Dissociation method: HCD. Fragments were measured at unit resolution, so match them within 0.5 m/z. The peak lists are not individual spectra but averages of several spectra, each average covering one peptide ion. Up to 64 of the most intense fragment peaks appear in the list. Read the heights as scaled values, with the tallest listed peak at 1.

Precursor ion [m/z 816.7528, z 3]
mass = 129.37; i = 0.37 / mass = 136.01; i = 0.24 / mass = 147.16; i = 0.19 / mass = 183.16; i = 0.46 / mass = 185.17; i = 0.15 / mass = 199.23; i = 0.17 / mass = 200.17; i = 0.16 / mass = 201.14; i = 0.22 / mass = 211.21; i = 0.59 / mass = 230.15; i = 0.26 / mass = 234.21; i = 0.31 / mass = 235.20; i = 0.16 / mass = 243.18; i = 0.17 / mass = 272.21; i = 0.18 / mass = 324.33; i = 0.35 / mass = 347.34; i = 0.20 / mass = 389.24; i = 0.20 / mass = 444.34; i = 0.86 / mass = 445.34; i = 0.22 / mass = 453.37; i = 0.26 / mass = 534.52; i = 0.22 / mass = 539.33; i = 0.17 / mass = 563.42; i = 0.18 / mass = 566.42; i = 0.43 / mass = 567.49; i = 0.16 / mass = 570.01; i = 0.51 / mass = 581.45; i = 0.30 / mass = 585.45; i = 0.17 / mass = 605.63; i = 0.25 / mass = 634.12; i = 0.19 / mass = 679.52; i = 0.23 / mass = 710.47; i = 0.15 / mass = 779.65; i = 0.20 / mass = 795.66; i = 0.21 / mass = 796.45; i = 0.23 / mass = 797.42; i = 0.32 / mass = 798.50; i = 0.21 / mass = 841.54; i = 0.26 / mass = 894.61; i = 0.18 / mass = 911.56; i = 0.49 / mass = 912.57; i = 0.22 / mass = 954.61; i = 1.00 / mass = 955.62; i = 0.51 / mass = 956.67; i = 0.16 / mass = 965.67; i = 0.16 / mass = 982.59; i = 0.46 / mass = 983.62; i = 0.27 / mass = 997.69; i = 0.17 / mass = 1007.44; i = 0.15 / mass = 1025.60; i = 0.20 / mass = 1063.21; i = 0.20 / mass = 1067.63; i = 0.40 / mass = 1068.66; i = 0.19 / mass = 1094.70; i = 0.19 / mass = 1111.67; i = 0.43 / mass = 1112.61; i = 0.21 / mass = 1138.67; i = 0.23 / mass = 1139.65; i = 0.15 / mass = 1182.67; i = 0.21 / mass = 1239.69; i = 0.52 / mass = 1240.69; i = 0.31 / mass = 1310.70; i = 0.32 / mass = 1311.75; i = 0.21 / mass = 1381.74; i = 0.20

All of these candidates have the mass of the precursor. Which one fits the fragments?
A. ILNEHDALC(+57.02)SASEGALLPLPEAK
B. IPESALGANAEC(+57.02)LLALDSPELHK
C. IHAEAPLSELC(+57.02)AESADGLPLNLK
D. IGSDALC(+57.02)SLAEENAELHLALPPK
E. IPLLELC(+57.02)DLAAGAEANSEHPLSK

E fits best.

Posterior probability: 99%
Ion assignments: 147.16 [y1], 183.16 [a2], 211.21 [b2], 234.21 [y2], 324.33 [b3], 347.34 [y3], 444.34 [y4], 445.34 [y4+i], 534.52 [b9(2+)], 563.42 [y5-H2O], 566.42 [b5], 567.49 [b5+i], 570.01 [b10(2+)], 581.45 [y5], 605.63 [b11(2+)], 634.12 [b12(2+)], 679.52 [b6], 710.47 [y6], 796.45 [y16-H2O(2+)], 797.42 [y7], 798.50 [y7+i], 911.56 [y8], 912.57 [y8+i], 954.61 [b8], 955.62 [b8+i], 982.59 [y9], 983.62 [y9+i], 997.69 [y19-H2O(2+)], 1063.21 [y20(2+)], 1067.63 [b9], 1068.66 [b9+i], 1111.67 [y10], 1112.61 [y10+i], 1138.67 [b10], 1139.65 [b10+i], 1182.67 [y11], 1239.69 [y12], 1240.69 [y12+i], 1310.70 [y13], 1311.75 [y13+i], 1381.74 [y14]